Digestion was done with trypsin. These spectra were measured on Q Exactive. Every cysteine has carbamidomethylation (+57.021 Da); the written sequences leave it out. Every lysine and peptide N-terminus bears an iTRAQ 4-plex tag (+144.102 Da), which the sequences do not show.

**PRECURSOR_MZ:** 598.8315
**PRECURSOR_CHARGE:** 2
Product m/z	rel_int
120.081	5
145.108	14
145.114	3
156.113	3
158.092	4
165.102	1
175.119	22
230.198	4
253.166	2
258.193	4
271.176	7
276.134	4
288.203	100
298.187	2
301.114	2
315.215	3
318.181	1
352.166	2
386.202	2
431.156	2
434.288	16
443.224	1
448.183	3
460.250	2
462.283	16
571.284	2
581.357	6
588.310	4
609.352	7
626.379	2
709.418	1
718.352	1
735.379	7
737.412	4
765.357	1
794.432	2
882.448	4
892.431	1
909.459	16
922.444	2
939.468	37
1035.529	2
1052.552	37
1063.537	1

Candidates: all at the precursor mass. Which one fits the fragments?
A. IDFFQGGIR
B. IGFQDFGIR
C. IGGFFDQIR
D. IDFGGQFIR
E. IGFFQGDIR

Option: E; peptide: IGFFQGDIR. Ion types: b and y; matched: 5 for A, 9 for B, 7 for C, 5 for D and 14 for E.

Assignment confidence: secure, 99%
Labelled peaks:
175.12: y1 +R
288.20: y2 +I
460.25: y4 +GD
588.31: y5 +Q
735.38: y6 +F
882.45: y7 +F
939.47: y8 +G
258.19: b1 +I
315.22: b2 +G
462.28: b3 +F
609.35: b4 +F
737.41: b5 +Q
794.43: b6 +G
909.46: b7 +D
158.09: y1-NH3
271.18: y2-NH3
386.20: y3-NH3
443.22: y4-NH3
571.28: y5-NH3
718.35: y6-NH3
922.44: y8-NH3
892.43: b7-NH3
230.20: a1
434.29: a3
581.36: a4
709.42: a5
276.13: int(FQ)
301.11: int(QGD)
352.17: int(GFF)
448.18: int(FQGD)
120.08: imm(F)
145.11: whole tag